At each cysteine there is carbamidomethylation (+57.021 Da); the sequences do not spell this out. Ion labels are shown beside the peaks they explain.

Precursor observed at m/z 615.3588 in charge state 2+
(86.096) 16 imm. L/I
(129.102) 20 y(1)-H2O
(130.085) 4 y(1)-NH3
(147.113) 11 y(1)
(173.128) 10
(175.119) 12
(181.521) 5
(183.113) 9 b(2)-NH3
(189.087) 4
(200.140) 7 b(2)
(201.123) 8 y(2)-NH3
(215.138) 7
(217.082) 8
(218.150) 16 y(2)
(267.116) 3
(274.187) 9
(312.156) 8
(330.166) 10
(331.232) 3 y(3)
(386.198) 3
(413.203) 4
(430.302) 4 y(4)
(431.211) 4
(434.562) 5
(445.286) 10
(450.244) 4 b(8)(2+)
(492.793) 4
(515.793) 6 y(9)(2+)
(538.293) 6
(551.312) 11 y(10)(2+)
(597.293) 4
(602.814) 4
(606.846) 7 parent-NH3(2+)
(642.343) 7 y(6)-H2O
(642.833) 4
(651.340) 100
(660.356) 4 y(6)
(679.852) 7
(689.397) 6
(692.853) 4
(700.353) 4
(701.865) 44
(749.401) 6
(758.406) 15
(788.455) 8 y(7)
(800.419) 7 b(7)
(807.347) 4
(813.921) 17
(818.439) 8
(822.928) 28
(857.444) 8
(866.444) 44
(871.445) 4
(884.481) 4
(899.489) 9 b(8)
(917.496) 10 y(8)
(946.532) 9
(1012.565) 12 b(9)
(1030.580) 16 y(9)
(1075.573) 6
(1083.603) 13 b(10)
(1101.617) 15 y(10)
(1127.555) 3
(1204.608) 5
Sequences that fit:
1. KALEKDDVIAK (near certain)
Mods: none; Elemental formula: C54H96N14O18; Mass error: +0.3 ppm; Share of listed intensity explained: 33%; Bonds covered: 9 of 10; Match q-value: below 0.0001; Protein's organism: Toxoplasma gondii

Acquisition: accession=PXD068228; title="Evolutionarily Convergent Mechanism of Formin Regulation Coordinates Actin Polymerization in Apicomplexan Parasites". The sample material stems from Toxoplasma gondii ME49. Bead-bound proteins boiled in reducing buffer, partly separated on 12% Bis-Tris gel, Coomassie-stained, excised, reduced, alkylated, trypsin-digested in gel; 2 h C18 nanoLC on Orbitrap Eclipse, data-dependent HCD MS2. Recorded for this sample: strain: ME49; extract: in-gel tryptic digest. For digestion, trypsin was used. What were the spectra measured on? Orbitrap Eclipse.